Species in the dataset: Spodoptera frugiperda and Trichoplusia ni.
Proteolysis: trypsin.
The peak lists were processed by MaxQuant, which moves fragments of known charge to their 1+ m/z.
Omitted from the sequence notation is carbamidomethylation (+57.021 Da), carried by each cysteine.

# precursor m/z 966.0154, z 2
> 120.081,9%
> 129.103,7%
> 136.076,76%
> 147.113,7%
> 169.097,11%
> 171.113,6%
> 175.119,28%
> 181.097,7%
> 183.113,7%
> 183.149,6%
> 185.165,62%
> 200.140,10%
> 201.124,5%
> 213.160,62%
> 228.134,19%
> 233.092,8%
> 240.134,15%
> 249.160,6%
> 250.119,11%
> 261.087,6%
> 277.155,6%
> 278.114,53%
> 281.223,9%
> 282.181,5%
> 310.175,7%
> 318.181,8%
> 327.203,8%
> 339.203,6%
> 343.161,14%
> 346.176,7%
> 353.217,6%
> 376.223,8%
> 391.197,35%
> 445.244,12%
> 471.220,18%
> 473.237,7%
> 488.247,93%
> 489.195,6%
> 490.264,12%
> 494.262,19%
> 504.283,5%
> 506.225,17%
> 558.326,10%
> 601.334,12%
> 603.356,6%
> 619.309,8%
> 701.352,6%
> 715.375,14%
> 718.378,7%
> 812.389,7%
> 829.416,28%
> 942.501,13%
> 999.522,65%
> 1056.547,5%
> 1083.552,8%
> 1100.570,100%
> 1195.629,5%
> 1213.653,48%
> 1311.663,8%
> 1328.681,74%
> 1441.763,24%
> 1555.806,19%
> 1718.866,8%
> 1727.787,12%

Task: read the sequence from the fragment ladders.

Neutral precursor mass: 1930.016 Da, from m/z 966.0154 at charge 2+.

y series, read from the C-terminus, starting from water plus a proton (19.018):
y1 175.119: +156.101 = R
y3 391.197: +216.078 = tentatively D + T, or E + S, order unknown
y4 488.247: +97.050 = P
y5 601.334: +113.087 = L/I
y6 715.375: +114.041 = N
y7 829.416: +114.041 = N
y8 942.501: +113.085 = L/I
y9 999.522: +57.021 = G
y10 1100.570: +101.048 = T
y11 1213.653: +113.083 = L/I
y12 1328.681: +115.028 = D
y13 1441.763: +113.082 = L/I
y14 1555.806: +114.043 = N
y15 1718.866: +163.060 = Y
Delta mass, final y ion to intact peptide (MH+): 212.16 = tentatively L/I + V, order unknown

The b ions, taken from the N-terminus, build up from a proton (1.007):
b2 213.160: +212.153 = tentatively L/I + V, order unknown
b3 376.223: +163.063 = Y
b4 490.264: +114.041 = N
b5 603.356: +113.092 = L/I
b6 718.378: +115.022 = D

Result: [gap 212.153]YNLDLTGLNNLP[gap 216.078]R, incomplete where a mass is shown. L is written for L/I.

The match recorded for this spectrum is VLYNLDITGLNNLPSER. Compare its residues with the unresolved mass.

212.153 Da is VL, whose residues add up to 212.152.
216.078 Da is SE, whose residues add up to 216.075.
Peptide mass: 1930.016 Da (calculated).

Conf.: 99%
Fragment ions: 175.119 is y1; 391.197 is y3; 488.247 is y4; 601.334 is y5; 715.375 is y6; 829.416 is y7; 942.501 is y8; 999.522 is y9; 1100.570 is y10; 1213.653 is y11; 1328.681 is y12; 1441.763 is y13; 1555.806 is y14; 1718.866 is y15; 213.160 is b2; 376.223 is b3; 490.264 is b4; 603.356 is b5; 718.378 is b6; 471.220 is y4-NH3; 812.389 is y7-NH3; 1083.552 is y10-NH3; 1311.663 is y12-NH3; 473.237 is b4-NH3; 701.352 is b6-NH3; 185.165 is a2; 171.113 is internal GL; 200.140 is internal NL-CO; 228.134 is internal NL; 249.160 is internal LY-CO; 250.119 is internal YN-CO; 277.155 is internal LY; 278.114 is internal YN; 343.161 is internal NLD; 504.283 is internal LYNL; 506.225 is internal YNLD; 136.076 is immonium Y